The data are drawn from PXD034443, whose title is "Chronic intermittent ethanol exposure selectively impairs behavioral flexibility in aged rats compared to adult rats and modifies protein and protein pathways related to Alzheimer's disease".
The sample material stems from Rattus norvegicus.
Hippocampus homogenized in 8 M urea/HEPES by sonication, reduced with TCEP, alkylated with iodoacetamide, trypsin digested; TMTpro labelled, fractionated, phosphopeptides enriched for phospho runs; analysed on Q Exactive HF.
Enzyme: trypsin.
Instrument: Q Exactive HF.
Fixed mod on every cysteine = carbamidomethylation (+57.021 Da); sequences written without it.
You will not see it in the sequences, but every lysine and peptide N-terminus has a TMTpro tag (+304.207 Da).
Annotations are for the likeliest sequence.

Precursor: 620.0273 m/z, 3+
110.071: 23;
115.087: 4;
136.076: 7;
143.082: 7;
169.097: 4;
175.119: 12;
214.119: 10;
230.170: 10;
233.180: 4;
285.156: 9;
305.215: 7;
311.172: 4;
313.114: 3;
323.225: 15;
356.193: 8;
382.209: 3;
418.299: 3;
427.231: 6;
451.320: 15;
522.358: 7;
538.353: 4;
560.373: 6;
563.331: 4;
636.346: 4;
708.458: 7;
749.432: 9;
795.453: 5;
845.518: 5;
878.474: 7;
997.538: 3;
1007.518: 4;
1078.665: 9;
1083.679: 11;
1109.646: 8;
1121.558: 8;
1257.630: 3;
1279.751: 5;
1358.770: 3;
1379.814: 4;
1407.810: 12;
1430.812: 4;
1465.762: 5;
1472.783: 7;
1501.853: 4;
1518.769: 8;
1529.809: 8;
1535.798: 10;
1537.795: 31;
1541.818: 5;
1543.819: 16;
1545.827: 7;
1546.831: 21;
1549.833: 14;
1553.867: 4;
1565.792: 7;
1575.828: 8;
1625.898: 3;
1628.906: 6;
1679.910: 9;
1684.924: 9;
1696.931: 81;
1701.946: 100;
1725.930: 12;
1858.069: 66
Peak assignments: 175.119: y1 +R | 636.346: y5 | 749.432: y6 +L | 878.474: y7 +E | 1007.518: y8 +E | 1121.558: y9 +N | 1109.646: b4 | 1279.751: b6 +LG | 1407.810: b7 +Q | 1379.814: a7 | 1858.069: precursor | 136.076: imm. Y | 305.215: whole tag
Proposed peptides:
1. KNEELGQLYR 0.90
Modified residues: only the fixed ones
Formula: C70[13C]14H138N18[15N]4O24
Precursor error: -0.3 ppm
Matched intensity: 21%
Measured neutral mass: 1857.060 Da
Residues whose order the peaks leave open: L8-Y9